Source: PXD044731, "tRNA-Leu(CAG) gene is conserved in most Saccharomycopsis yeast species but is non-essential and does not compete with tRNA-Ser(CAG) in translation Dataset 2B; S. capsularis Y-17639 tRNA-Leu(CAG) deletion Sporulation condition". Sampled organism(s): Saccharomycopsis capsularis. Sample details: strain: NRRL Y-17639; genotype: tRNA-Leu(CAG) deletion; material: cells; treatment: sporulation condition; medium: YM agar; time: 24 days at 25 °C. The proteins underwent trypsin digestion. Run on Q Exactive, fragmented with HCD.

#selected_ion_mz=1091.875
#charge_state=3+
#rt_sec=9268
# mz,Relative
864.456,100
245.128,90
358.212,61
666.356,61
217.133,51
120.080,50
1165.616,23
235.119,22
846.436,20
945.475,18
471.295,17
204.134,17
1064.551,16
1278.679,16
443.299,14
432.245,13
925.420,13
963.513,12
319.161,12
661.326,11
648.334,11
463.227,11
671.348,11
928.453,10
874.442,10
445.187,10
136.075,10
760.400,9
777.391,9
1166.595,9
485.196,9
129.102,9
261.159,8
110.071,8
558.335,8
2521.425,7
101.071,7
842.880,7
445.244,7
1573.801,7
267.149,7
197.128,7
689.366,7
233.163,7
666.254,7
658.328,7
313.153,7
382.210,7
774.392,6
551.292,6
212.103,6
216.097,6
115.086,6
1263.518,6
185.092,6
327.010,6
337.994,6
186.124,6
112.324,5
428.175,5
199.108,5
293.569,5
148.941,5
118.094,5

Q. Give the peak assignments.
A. 204.134 -> y2 +GK, 319.161 -> y3 +D, 432.245 -> y4 +L, 666.356 -> y6 +PH, 864.456 -> y8 +PT, 1165.616 -> y11 +TTV, 245.128 -> b2 +PF, 358.212 -> b3 +L, 471.295 -> b4 +L, 689.366 -> b6 +SM, 760.400 -> b7 +A, 874.442 -> b8 +N, 945.475 -> b9 +A, 129.102 -> y1-H2O, 186.124 -> y2-H2O, 551.292 -> y5-H2O, 928.453 -> b9-NH3, 217.133 -> a2, 443.299 -> a4, 197.128 -> internal VP, 199.108 -> internal PT, 216.097 -> internal TN, 233.163 -> internal FL-CO, 235.119 -> internal PH, 261.159 -> internal FL, 428.175 -> internal PDTN, 445.244 -> internal LLSM, 463.227 -> internal PHLD, 485.196 -> internal PDTNG, 661.326 -> internal PTPHLD, 101.071 -> immonium Q, 110.071 -> immonium H, 120.080 -> immonium F

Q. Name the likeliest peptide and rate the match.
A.
1. PFLLSMANAGPDTNGSQFFITTVPTPHLDGK | secure, 99%